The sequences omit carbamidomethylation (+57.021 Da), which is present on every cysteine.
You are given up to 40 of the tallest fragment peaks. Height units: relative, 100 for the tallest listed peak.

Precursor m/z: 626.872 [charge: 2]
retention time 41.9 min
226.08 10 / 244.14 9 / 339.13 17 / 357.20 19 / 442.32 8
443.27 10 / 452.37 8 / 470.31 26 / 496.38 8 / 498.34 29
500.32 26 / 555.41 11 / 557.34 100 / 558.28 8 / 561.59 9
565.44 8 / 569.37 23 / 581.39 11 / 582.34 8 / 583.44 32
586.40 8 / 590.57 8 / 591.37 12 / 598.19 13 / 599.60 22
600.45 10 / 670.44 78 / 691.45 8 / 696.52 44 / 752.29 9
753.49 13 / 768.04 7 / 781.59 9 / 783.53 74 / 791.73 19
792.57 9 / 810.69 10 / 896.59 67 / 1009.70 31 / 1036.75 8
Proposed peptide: DKIIILGGGPNR
Probability: 0.99
Lower-ranked matches: nothing close
Molecular formula: C55H97N17O16
Theoretical neutral mass: 1251.7299 Da
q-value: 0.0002
Measured neutral mass: 1251.729 Da
Fragment ions:
b2-H2O	226.08
b2	244.14
b3	357.20
a4	442.32
y4	443.27
b4-H2O	452.37
b4	470.31
y5	500.32
a5	555.41
y6	557.34
y6 isotope	558.28
b5-H2O	565.44
y11++	569.37
b5	583.44
y7	670.44
b6	696.52
b7	753.49
y8	783.53
b8	810.69
y9	896.59
y10	1009.70

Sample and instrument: Cleaved with trypsin. The fragment scans are low resolution (about ±0.5 m/z).